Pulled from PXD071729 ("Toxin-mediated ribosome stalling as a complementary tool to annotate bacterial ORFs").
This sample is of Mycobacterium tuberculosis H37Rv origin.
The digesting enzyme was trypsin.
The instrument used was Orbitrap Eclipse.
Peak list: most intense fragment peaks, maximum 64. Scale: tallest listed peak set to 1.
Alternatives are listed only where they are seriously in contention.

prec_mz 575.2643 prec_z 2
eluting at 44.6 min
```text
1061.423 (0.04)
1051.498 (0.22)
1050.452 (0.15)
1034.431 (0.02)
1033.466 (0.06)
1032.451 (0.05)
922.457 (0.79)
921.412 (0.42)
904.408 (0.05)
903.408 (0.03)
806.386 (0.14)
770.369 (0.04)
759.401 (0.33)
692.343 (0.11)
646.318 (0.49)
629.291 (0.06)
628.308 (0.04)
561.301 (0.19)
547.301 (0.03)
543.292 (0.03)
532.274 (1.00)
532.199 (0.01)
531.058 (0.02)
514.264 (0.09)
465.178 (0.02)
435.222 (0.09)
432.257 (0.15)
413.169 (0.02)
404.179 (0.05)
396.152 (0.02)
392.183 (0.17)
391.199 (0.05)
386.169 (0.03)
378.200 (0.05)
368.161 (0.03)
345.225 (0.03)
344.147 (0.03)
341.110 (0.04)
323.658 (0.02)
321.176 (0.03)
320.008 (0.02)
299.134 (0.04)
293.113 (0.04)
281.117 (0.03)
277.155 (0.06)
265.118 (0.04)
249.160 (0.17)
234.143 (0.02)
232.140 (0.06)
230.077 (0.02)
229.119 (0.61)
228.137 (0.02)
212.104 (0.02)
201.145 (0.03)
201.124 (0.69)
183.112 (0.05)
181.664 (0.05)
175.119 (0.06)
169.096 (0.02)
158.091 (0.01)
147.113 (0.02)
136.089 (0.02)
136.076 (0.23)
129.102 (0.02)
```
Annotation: y1 175.119; y2 232.140; y3 345.225; y4 432.257; y5 561.301; y6 692.343; y7 806.386; y8 921.412; y9 1050.452; b2 229.119; b3 344.147; y1-NH3 158.091; y5-H2O 543.292; y8-H2O 903.408; y9-H2O 1032.451; a2 201.124
Interpretation: VEDNMESIGR [99%]
Formula: C45H76N14O19S
Mass error: +0.7 ppm
Bonds covered: 9 of 9
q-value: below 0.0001
Protein: Ribonucleoside-diphosphate reductase subunit alpha (nrdE, P9WH75)
Protein positions: 194-203
Species: Mycobacterium tuberculosis
Precursor neutral mass: 1148.514 Da
Residues whose order the peaks leave open: none
Likely interfering peptide: VEYLNPGGSSK, 2+, precursor 575.79. Ions: y1 147.113; y2 234.143; y3 321.176; y4 378.200; b3 392.183; y5 435.222; y6 532.274; y7 646.318; y8 759.401